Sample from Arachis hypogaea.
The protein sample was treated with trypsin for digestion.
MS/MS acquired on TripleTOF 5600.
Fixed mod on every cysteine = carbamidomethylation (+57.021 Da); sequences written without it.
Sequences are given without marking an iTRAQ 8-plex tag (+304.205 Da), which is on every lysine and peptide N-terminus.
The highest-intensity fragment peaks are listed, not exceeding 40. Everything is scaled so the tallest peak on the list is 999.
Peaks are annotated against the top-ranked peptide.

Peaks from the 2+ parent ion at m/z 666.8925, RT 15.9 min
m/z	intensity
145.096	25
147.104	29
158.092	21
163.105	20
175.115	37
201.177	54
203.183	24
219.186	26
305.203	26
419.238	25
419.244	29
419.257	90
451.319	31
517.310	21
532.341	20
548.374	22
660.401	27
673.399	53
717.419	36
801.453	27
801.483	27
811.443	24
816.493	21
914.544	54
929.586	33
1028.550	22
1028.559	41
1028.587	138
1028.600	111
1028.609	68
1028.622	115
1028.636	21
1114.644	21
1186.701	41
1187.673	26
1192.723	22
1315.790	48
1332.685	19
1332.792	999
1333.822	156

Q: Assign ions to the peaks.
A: y4 517.310; y6 673.399; y7 801.453; y8 914.544; b1 419.257; b2 532.341; b3 660.401; b4 717.419; b5 816.493; b6 929.586; y1-NH3 158.092; parent 1332.792

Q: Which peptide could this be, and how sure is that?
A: NIQGVLQTR 99%

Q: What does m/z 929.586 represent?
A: The identity of the m/z 929.586 peak is b6: the first 6 residues (NIQGVL), charge 1+.

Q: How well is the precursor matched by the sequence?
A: We calculate m/z 666.8987, so the error is -9.3 ppm.